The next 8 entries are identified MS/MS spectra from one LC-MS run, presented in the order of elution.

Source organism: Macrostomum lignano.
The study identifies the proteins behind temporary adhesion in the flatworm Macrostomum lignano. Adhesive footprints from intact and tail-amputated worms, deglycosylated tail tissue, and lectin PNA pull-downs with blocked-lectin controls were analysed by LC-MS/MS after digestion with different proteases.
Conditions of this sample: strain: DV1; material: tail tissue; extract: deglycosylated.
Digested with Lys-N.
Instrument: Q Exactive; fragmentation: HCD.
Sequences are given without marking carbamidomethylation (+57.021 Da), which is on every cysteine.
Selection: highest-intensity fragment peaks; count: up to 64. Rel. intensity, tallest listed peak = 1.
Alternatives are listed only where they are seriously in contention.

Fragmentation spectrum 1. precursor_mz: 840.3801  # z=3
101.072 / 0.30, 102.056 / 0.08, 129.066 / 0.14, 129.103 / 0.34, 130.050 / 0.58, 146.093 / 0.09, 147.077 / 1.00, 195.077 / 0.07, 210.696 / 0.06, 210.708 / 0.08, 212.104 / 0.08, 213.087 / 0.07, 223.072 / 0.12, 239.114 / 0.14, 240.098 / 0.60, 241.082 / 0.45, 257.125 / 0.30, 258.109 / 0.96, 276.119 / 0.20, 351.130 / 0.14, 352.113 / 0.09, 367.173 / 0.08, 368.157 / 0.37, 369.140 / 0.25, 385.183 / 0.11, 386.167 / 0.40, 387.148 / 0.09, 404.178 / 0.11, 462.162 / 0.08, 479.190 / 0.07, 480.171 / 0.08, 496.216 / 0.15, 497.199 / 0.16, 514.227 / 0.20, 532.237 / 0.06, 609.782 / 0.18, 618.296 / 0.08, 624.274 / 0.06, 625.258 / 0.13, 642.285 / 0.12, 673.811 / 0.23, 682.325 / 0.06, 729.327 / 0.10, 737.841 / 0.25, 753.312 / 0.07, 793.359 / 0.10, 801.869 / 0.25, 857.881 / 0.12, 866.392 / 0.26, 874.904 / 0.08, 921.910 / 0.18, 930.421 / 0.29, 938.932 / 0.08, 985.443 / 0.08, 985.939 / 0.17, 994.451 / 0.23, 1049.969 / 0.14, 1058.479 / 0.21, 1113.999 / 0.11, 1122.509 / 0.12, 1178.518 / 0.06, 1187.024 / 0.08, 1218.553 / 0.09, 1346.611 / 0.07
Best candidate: KMASEREGGSGQQQQEQQQQEQ (strong, 90%)
Calculated monoisotopic mass: 2518.1103 Da; Matched intensity: 66%
Annotated peaks: 147.077 is y1, 258.109 is y2-H2O, 130.050 is y1-NH3, 386.167 is y3-H2O, 257.125 is int. QQ, 101.072 is imm. Q, 930.421 is b17^2, 866.392 is b16^2, 737.841 is b14^2, 801.869 is b15^2, 994.451 is b18^2, 673.811 is b13^2, 1058.479 is b19^2, 276.119 is y2, 514.227 is y4-H2O, 609.782 is b12^2, 921.910 is b17-NH3^2, 985.939 is b18-NH3^2, 129.066 is y1-H2O, 1049.969 is b19-NH3^2, 642.285 is y5-H2O, 1122.509 is b20^2, 857.881 is b16-NH3^2, 1113.999 is b20-NH3^2, 385.183 is int. QQQ, 404.178 is y3, 729.327 is b14-NH3^2, 793.359 is b15-NH3^2, 1218.553 is b12, 387.148 is y3-NH3, 1187.024 is b21^2, 985.443 is b18-H2O^2, 102.056 is imm. E, 1346.611 is b13, 1178.518 is b21-NH3^2, 532.237 is y4

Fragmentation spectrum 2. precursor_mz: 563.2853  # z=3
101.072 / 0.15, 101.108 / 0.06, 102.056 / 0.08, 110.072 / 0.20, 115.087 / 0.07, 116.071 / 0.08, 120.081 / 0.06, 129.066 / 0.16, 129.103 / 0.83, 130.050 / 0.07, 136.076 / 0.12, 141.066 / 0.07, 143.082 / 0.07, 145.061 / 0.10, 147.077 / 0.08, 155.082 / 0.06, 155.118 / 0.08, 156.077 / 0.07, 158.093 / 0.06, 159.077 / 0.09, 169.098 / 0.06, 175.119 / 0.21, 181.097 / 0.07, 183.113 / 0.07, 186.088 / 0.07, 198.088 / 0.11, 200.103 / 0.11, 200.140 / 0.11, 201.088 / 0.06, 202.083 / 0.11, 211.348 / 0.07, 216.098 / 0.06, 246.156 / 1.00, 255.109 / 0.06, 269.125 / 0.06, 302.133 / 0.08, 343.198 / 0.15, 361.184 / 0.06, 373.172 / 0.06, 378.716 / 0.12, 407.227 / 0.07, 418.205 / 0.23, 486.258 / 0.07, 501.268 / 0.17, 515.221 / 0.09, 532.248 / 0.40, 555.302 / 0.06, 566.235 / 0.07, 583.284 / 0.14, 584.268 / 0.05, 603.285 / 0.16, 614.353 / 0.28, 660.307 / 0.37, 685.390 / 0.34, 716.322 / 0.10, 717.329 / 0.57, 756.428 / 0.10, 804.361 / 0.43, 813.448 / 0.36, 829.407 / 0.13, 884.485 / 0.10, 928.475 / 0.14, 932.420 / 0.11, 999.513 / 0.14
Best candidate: KATEAIAAGASGGANGDAR (very strong, 99%)
Calculated monoisotopic mass: 1686.8285 Da; Matched intensity: 72%
Annotated peaks: 246.156 is y2, 717.329 is y8, 804.361 is y9, 532.248 is y5, 660.307 is y7, 813.448 is b9, 685.390 is b7, 614.353 is b6, 418.205 is y4, 175.119 is y1, 501.268 is b5, 129.066 is int. AG, 603.285 is y6, 343.198 is b7^2, 101.072 is int. AG-CO, 378.716 is b8^2, 202.083 is int. SGG, 198.088 is int. GAS-H2O, 200.103 is int. AAG, 932.420 is y11, 200.140 is b2, 145.061 is int. SG, 884.485 is b10, 756.428 is b8, 515.221 is y5-NH3, 159.077 is int. AS, 302.133 is int. ATE, 102.056 is imm. E, 183.113 is b2-NH3, 115.087 is int. AA-CO, 143.082 is int. AA, 407.227 is b9^2, 186.088 is int. AN, 141.066 is int. AS-H2O, 486.258 is b11^2, 181.097 is y3^2, 373.172 is int. ATEA, 101.108 is a1, 216.098 is int. GAS, 158.093 is y1-NH3, 361.184 is y3, 201.088 is int. EA

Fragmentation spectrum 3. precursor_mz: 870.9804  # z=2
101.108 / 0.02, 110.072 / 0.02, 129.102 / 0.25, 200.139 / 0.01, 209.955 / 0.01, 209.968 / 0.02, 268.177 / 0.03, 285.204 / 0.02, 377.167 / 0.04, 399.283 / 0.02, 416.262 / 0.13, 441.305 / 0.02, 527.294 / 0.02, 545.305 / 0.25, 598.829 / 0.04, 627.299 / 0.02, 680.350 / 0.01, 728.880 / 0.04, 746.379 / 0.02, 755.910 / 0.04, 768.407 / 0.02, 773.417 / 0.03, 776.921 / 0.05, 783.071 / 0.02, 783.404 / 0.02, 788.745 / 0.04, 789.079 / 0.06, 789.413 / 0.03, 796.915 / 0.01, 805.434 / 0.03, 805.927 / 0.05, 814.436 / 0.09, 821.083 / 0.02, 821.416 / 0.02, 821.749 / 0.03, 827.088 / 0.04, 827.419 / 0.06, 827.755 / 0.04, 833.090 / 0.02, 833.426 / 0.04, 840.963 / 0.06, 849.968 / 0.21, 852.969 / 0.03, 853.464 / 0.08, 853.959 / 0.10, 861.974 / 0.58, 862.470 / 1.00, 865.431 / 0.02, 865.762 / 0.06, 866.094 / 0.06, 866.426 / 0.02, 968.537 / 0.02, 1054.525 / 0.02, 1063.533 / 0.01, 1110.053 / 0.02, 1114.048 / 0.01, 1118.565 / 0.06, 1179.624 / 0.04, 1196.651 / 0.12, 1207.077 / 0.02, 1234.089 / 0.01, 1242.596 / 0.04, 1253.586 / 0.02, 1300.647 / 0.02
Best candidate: KRRAAAQGELDEARGL (strong, 90%)
Calculated monoisotopic mass: 1739.9391 Da; Matched intensity: 57%
Annotated peaks: 862.470 is precursor-NH3^2, 861.974 is precursor-H2O^2, 545.305 is y5, 416.262 is y4, 1196.651 is b11, 776.921 is b14^2, 728.880 is y14^2, 1179.624 is b11-NH3, 598.829 is b11^2, 805.434 is b15^2, 268.177 is b2-NH3, 773.417 is y7, 527.294 is y5-H2O, 1300.647 is y13, 768.407 is b14-NH3^2, 441.305 is b3, 285.204 is b2, 968.537 is b9, 101.108 is a1, 796.915 is b15-NH3^2

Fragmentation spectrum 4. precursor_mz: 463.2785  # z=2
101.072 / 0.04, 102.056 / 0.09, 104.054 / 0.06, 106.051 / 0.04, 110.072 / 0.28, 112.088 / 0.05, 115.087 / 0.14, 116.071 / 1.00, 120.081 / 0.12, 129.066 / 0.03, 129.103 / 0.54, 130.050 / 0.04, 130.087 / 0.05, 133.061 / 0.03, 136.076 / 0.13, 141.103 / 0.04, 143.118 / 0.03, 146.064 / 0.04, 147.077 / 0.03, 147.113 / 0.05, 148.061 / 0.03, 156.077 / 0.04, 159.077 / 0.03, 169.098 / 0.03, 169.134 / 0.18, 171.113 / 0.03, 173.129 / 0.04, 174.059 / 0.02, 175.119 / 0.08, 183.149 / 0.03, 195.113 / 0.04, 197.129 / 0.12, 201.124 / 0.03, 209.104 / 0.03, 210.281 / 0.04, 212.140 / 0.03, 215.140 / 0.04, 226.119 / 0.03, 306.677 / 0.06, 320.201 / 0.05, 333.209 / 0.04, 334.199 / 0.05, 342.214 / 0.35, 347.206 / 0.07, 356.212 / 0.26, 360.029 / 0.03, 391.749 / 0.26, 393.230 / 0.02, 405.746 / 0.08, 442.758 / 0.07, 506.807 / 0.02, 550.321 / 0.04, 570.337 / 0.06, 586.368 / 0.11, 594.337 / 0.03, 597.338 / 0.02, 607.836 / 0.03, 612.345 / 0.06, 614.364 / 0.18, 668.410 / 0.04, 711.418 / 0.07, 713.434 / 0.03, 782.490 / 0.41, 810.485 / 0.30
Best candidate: KRETVPVP (strong, 90%)
Calculated monoisotopic mass: 924.5393 Da; Matched intensity: 44%
Annotated peaks: 116.071 is y1, 782.490 is a7, 810.485 is b7, 356.212 is b6^2, 614.364 is b5, 197.129 is y2-H2O, 586.368 is a5, 102.056 is imm. E, 405.746 is b7^2, 347.206 is b6-H2O^2, 711.418 is b6, 112.088 is imm. R-NH3, 215.140 is y2, 597.338 is b5-NH3

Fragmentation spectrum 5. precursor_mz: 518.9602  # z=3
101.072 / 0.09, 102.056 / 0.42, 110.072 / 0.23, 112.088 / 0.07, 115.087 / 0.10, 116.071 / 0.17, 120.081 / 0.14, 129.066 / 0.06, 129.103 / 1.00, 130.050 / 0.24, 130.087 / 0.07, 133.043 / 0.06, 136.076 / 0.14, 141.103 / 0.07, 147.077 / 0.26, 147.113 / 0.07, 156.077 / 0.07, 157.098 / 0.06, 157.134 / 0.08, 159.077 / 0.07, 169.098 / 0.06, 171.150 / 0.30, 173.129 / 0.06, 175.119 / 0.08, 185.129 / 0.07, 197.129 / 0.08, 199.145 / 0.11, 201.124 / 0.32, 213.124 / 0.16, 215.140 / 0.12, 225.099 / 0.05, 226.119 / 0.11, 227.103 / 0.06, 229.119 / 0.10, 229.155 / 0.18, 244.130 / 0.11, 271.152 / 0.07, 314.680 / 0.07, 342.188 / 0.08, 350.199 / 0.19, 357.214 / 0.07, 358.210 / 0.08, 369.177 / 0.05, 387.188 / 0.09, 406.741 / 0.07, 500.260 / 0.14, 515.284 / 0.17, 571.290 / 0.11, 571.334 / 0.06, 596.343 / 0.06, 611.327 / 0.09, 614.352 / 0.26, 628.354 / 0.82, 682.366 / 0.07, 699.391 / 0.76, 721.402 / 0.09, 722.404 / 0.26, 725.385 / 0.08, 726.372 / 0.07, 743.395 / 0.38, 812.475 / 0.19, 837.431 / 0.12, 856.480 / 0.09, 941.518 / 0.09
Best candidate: KDLTGVELAGGRPNK (very strong, 99%)
Calculated monoisotopic mass: 1553.8526 Da; Matched intensity: 68%
Annotated peaks: 129.103 is y1-H2O, 628.354 is y6, 699.391 is y7, 102.056 is imm. E, 743.395 is b7, 201.124 is int. DL-CO, 614.352 is b6, 812.475 is y8, 350.199 is y7^2, 515.284 is b5, 215.140 is int. LT, 244.130 is b2, 226.119 is b2-H2O, 229.119 is int. DL, 941.518 is y9, 387.188 is int. DLTG, 856.480 is b8, 611.327 is y6-NH3, 101.072 is int. AG-CO, 342.188 is int. AGGR, 358.210 is y3, 157.134 is int. LA-CO, 197.129 is int. LT-H2O, 725.385 is b7-H2O, 271.152 is int. GGR, 147.113 is y1, 406.741 is y8^2, 130.087 is y1-NH3, 682.366 is y7-NH3, 159.077 is int. TG, 112.088 is imm. R-NH3, 185.129 is int. LA, 726.372 is b7-NH3, 314.680 is y6^2, 357.214 is b3, 227.103 is b2-NH3, 129.066 is int. AG, 571.334 is y5, 157.098 is int. GV, 596.343 is b6-H2O

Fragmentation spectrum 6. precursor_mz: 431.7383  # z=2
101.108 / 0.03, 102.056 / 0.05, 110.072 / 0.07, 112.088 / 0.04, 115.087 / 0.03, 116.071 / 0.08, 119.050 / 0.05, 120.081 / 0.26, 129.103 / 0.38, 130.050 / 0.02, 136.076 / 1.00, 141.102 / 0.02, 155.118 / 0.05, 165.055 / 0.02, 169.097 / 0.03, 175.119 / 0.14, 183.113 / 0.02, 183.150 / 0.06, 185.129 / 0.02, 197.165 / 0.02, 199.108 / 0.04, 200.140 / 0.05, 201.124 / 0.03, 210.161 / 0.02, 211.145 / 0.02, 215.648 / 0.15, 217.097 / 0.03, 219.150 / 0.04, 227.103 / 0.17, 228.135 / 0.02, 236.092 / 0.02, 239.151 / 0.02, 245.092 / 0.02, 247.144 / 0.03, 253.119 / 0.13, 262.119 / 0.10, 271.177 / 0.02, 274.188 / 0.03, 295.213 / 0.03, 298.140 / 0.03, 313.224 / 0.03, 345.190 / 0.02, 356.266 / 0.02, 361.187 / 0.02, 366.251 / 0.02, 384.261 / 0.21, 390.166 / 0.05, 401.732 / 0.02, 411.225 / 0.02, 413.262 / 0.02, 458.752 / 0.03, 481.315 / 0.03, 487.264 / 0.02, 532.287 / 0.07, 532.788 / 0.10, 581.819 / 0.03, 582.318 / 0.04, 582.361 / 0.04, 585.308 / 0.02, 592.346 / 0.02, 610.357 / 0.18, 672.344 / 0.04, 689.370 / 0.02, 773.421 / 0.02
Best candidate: KALAPEYA (very strong, 99%)
Calculated monoisotopic mass: 861.4596 Da; Matched intensity: 44%
Annotated peaks: 136.076 is imm. Y, 384.261 is b4, 610.357 is b6, 253.119 is y2, 200.140 is b2, 102.056 is imm. E, 390.166 is int. PEY, 582.361 is a6, 295.213 is b3-H2O, 313.224 is b3, 298.140 is int. APE, 101.108 is a1, 481.315 is b5, 183.113 is b2-NH3, 356.266 is a4, 411.225 is int. LAPE, 592.346 is b6-H2O, 773.421 is b7, 366.251 is b4-H2O

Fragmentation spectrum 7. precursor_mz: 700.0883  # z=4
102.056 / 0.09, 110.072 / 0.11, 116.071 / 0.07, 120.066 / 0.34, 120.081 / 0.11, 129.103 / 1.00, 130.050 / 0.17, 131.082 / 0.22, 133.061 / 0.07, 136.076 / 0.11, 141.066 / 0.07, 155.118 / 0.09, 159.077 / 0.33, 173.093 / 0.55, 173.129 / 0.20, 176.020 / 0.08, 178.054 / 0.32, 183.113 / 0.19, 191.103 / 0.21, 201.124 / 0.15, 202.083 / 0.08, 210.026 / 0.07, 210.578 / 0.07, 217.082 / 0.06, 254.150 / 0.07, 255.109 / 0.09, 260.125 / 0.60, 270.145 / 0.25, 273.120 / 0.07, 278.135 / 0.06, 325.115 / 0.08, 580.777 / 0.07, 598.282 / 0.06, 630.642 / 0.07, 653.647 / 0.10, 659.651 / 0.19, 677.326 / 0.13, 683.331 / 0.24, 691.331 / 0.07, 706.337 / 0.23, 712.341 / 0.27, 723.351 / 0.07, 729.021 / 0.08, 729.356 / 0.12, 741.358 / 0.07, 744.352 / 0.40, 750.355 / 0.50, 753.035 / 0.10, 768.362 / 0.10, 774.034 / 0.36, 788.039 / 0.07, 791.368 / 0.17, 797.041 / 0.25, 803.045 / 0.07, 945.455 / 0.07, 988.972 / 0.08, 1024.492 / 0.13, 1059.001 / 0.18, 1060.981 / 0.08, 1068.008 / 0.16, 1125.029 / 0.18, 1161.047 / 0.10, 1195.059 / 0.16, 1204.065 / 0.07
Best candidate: KAAESERM(ox)EASDRIGELSASNASLSAT (strong, 90%)
Calculated monoisotopic mass: 2796.3196 Da; Matched intensity: 52%
Annotated peaks: 260.125 is y3-H2O, 173.093 is y2-H2O, 774.034 is b22^3, 120.066 is y1, 159.077 is int. AS, 712.341 is b20^3, 683.331 is b19^3, 131.082 is int. AS-CO, 191.103 is y2, 173.129 is int. LS-CO, 183.113 is b2-NH3, 659.651 is b18^3, 1059.001 is b20-H2O^2, 1125.029 is b21^2, 1195.059 is b23-H2O^2, 1068.008 is b20^2, 201.124 is int. LS, 1024.492 is b19^2, 255.109 is int. ASN-H2O, 102.056 is y1-H2O, 988.972 is b18^2, 202.083 is int. SN, 1204.065 is b23^2, 803.045 is b23^3, 630.642 is b17^3, 141.066 is int. AS-H2O, 945.455 is b17^2, 254.150 is b3-NH3, 273.120 is int. ASN, 217.082 is int. ES, 278.135 is y3, 598.282 is b6-H2O

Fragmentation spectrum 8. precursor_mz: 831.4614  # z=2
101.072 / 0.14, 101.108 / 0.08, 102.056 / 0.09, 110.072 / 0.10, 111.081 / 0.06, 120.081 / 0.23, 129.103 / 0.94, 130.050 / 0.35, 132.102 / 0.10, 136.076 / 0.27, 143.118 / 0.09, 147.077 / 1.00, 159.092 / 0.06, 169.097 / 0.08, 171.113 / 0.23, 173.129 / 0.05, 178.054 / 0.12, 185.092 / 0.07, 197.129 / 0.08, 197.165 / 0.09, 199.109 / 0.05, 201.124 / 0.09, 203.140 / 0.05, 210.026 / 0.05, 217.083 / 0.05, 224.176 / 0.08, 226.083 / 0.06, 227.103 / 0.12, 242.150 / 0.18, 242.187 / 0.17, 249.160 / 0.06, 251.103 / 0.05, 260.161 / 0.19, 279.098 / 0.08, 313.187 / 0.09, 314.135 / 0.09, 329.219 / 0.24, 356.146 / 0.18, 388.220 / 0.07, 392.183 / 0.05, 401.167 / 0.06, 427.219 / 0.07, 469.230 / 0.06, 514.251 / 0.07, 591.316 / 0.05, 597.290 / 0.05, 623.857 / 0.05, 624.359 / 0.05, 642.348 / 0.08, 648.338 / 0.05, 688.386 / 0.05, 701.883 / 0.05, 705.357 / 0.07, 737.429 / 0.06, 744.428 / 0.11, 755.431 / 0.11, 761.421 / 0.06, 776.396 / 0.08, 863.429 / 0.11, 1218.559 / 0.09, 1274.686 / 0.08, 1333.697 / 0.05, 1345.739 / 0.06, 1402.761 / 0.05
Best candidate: KLSPSEIKDYLAGIQ (very strong, 99%)
Calculated monoisotopic mass: 1660.9036 Da; Matched intensity: 45%
Annotated peaks: 147.077 is y1, 130.050 is y1-NH3, 136.076 is imm. Y, 329.219 is b3, 260.161 is y2, 242.150 is y2-H2O, 242.187 is b2, 101.072 is imm. Q, 755.431 is b7, 314.135 is int. PSE, 102.056 is imm. E, 642.348 is b6, 224.176 is b2-H2O, 101.108 is a1, 388.220 is y4, 427.219 is int. PSEI, 1345.739 is b12, 401.167 is int. SPSE, 392.183 is int. DYL, 1402.761 is b13, 701.883 is b13^2, 1333.697 is y12